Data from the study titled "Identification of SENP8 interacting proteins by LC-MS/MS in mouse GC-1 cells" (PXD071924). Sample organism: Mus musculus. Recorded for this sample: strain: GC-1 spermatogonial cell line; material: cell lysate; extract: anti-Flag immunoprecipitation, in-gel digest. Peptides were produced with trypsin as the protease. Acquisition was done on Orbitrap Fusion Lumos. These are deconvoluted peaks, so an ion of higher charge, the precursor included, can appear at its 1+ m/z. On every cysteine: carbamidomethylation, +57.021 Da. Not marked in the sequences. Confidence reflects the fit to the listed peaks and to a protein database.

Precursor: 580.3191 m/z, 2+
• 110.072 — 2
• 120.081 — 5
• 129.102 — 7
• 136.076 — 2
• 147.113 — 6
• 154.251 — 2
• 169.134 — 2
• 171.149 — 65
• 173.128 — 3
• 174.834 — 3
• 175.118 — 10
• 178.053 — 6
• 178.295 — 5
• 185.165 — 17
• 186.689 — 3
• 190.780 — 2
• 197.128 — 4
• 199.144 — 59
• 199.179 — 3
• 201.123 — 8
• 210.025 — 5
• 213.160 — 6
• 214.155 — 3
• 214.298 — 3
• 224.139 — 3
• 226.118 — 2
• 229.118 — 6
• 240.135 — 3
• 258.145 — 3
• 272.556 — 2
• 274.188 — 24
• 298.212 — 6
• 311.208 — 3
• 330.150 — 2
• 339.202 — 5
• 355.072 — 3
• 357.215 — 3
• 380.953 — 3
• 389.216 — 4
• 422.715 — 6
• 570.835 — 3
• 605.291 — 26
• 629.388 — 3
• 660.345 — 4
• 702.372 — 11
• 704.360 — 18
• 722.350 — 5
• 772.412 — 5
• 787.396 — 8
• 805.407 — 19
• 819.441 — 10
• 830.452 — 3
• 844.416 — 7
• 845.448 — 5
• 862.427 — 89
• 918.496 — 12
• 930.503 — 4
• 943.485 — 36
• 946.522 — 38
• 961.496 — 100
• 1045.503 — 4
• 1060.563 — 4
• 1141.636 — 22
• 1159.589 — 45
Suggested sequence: VVVGTVTDDVR (confidence 0.99)
Calculated mass: 1158.6245 Da
Intensity explained: 63%
Bonds covered: 9 of 10
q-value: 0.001
Organism: Mus musculus
Precursor neutral mass: 1158.624 Da
Peptide ends: one end was not made by the enzyme
Residues whose order the peaks leave open: T7-D8
Annotation: 171.149 a2, 173.128 int. TV-CO, 175.118 y1, 199.144 b2, 201.123 int. TV, 240.135 int. VGT-H2O, 258.145 int. VGT, 274.188 y2, 298.212 b3, 357.215 int. VVGT, 389.216 y3, 422.715 y8-H2O^2, 605.291 y5, 704.360 y6, 787.396 y7-H2O, 805.407 y7, 844.416 y8-H2O, 862.427 y8, 943.485 y9-H2O, 961.496 y9, 1060.563 y10